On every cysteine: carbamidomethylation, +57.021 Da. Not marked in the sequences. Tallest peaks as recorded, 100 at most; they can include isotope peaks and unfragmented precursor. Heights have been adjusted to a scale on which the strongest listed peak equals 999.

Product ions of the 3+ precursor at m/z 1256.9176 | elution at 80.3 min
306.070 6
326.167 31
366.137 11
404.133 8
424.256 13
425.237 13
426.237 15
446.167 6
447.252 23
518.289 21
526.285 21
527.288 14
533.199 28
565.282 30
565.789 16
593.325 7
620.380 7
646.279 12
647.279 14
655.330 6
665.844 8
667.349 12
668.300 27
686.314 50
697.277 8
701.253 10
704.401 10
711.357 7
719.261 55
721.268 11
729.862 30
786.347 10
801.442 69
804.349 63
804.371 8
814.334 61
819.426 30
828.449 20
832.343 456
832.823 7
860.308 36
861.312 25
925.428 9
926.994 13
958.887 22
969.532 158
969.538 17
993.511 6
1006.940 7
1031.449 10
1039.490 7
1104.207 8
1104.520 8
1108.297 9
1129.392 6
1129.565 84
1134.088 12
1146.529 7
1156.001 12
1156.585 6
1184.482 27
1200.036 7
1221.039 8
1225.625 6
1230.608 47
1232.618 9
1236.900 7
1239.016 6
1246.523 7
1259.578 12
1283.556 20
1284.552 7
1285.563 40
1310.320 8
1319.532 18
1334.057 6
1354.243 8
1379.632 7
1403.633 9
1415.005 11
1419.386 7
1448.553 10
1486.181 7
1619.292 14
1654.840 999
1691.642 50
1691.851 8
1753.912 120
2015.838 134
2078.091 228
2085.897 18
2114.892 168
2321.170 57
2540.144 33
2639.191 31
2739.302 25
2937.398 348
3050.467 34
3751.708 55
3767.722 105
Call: DSGWSGEIPTCEEGGEPQVVPVEVTCPAPSVANSVK
ID confidence: 90%
Alternative assignments: none
Modifications: only the fixed ones | Calculated monoisotopic mass: 3767.7295 Da | Mass error: +0.4 ppm | Matched intensity: 75% | Protein: Sushi, von Willebrand factor type A, EGF and pentraxin domain-containing protein 1-like (si:ch73-217n20.1, A0A674E0J9) | Order not shown by the fragments: D1-W4, G6-E7, P9-T10, C11-E12, G14-E16, P17-Q18, P21-V22, E23-V24, P27-A28, S30-V31, N33-K36
Marked peaks:
  447.252 y4
  518.289 y5
  704.401 y7
  801.442 y8
  969.538 y10
  1129.565 y11
  565.282 y11++
  1230.608 y12
  729.862 y14++
  1654.840 y16
  1753.912 y17
  926.994 y18++
  2078.091 y20
  2321.170 y23
  1225.625 y24++
  2739.302 y26
  2937.398 y28
  3050.467 y29
  446.167 b4
  533.199 b5
  719.261 b7
  832.343 b8
  1319.532 b12
  1448.553 b13
  1691.642 b16
  2015.838 b19
  2114.892 b20
  701.253 b7-H2O
  814.334 b8-H2O
  804.349 a8
  424.256 internal-PQVV
  425.237 internal-VPVE
  526.285 internal-PVEVT
  686.314 internal-PVEVTC
  527.288 internal-PVEVT 13C
  565.789 y11++ 13C

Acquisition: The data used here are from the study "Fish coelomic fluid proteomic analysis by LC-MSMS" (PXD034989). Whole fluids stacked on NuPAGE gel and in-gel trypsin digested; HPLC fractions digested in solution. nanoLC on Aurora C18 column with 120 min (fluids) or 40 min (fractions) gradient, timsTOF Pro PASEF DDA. Enzymatic digestion was performed using trypsin. The mass spectrometer was timsTOF Pro.